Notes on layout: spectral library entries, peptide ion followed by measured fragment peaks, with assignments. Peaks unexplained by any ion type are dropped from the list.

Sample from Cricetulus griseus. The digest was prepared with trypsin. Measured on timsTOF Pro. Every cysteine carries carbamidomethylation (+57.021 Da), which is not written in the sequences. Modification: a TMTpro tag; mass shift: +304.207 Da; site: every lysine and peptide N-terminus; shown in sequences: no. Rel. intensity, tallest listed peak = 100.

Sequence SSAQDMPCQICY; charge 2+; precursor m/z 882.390
136.073 4 (imm Y)
342.116 5 (y2)
386.150 18 (internal PCQ)
392.244 3 (b1)
499.231 11 (internal PCQI)
550.316 6 (b3)
659.263 4 (internal PCQIC)
678.374 6 (b4)
793.399 50 (b5)
840.336 10 (y6)
924.441 100 (b6)
1181.538 6 (b8)
1309.576 6 (b9)
1422.669 29 (b10)
Estimated confidence: 0.99